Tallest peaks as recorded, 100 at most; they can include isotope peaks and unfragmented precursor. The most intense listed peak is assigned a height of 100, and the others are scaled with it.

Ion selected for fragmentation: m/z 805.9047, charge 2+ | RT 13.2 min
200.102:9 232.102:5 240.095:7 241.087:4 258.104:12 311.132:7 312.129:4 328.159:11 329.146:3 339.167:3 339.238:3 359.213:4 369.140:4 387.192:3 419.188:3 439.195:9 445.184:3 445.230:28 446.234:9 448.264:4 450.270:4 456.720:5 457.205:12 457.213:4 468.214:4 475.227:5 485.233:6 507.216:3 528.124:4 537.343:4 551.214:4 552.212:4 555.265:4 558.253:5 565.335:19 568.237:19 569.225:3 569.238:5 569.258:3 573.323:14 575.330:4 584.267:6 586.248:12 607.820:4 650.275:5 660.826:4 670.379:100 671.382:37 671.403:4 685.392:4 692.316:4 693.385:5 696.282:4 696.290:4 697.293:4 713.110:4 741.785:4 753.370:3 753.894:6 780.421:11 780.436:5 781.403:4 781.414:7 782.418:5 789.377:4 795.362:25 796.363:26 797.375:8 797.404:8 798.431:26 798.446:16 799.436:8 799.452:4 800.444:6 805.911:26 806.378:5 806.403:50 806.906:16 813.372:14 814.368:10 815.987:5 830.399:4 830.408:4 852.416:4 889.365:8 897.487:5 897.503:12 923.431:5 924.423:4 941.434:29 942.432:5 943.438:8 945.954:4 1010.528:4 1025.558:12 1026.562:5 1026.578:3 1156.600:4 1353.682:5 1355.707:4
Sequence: EQAQEQVQPKPLES
Chance of being right: 99%
Chemical formula: C68H111N19O26; Monoisotopic mass: 1609.7948 Da; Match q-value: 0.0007; Taxon: Mus musculus; Residues whose order the peaks leave open: E1-Q2, P11-E13
Fragment assignments:
- internal QA, 200.102
- b2-H2O, 240.095
- b2, 258.104
- b3-H2O, 311.132
- internal QAQ, 328.159
- b3, 329.146
- internal KPL, 339.238
- b4-H2O, 439.195
- y4, 445.230
- y4 isotope, 446.234
- b4, 457.205
- internal QEQV, 485.233
- a5, 558.253
- internal PKPLE, 565.335
- b5-H2O, 568.237
- b5-NH3, 569.225
- b5-H2O isotope, 569.238
- y5, 573.323
- b5, 586.248
- y6, 670.379
- y6 isotope, 671.382
- b6-H2O, 696.290
- b13²⁺, 753.370
- y7-H2O, 780.421
- y7-NH3, 781.414
- y7-NH3 isotope, 782.418
- b7-H2O, 795.362
- b7-NH3, 796.363
- precursor-NH3²⁺, 797.404
- y7, 798.431
- y7 isotope, 799.436
- y7 2nd isotope, 800.444
- b7, 813.372
- y8, 897.503
- b8-H2O, 923.431
- b8-NH3, 924.423
- b8, 941.434
- b8 isotope, 942.432
- y9, 1025.558
- y9 isotope, 1026.562
- y12, 1353.682

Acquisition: The sample was prepared from Mus musculus. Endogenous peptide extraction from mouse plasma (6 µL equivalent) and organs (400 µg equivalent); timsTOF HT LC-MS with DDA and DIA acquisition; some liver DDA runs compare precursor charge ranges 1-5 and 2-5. Experimental condition: material: plasma; extract: endogenous peptide extract. The workflow contained no protease digestion step. The mass spectrometer was timsTOF HT.